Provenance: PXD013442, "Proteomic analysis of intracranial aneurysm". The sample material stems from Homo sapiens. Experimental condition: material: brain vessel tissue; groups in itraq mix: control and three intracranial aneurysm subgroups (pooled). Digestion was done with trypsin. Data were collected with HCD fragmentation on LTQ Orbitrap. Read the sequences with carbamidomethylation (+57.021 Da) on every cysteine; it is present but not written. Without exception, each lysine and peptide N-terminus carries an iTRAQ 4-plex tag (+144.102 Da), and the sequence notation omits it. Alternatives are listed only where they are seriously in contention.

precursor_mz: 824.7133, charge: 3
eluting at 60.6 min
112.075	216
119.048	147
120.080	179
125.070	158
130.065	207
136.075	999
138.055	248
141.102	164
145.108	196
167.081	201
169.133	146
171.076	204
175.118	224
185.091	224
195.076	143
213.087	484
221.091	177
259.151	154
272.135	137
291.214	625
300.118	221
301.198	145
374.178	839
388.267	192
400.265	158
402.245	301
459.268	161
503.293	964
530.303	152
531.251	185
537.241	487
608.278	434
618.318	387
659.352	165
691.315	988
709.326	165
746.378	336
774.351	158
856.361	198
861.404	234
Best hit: NDYATM(ox)LPDSTEIDQDTINR (prob. 0.99)
Modified residues: oxidation on M6
Elemental formula: C99[13C]3H162N27[15N]O41S
Calculated monoisotopic mass: 2471.1244 Da
Bonds covered: 12 of 19
Matched peaks:
136.08  imm(Y)
691.32  b5-H2O
503.29  y4
374.18  b2
537.24  b3
213.09  PD internal
608.28  b4
618.32  y5
746.38  y6
402.25  y3
861.40  y7
175.12  y1
185.09  PD-CO internal
300.12  PDS internal
856.36  b6
145.11  tag ion
709.33  b5
259.15  b1
272.14  y2-NH3